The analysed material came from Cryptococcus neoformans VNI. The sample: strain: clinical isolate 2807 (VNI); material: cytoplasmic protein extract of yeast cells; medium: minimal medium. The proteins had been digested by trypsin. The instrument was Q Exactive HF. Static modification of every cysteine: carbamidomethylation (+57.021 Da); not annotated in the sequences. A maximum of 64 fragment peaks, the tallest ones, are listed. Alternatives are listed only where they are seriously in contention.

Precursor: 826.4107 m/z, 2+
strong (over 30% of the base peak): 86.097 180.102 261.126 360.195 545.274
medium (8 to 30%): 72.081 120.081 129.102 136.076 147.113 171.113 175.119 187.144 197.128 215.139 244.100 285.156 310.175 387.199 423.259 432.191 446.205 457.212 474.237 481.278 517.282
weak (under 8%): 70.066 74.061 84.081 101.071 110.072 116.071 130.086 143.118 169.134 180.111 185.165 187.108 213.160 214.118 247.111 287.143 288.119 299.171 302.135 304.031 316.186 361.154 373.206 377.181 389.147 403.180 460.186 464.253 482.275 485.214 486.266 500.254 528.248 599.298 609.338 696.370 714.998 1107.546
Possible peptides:
#1 LM(ox)VNAPEGQSWIYK, near certain
Calculated monoisotopic mass: 1650.8076 Da; Error: -0.4 ppm; Share of listed intensity explained: 58%; Bond coverage: 9 of 13; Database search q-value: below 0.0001; Species: Cryptococcus neoformans; Precursor neutral mass: 1650.807 Da; Residues whose order the peaks leave open: L1-M2, P6-Q9
Annotated peaks: imm P at 70.066, imm V at 72.081, imm K-17 at 84.081, imm L/I at 86.097, imm Q at 101.071, y1-18 at 129.102, y1-17 at 130.086, imm Y at 136.076, y1 at 147.113, b2-64 at 197.128, int(VN) at 214.118, int(M(ox)V) at 247.111, b2 at 261.126, int(VNA) at 285.156, y2 at 310.175, b3 at 360.195, int(M(ox)VN) at 361.154, y3 at 423.259, int(M(ox)VNA) at 432.191, b4-17 at 457.212, b4 at 474.237, b5-64 at 481.278, a5 at 517.282, b5-17 at 528.248, b5 at 545.274, y4 at 609.338, y5 at 696.370, y9 at 1107.546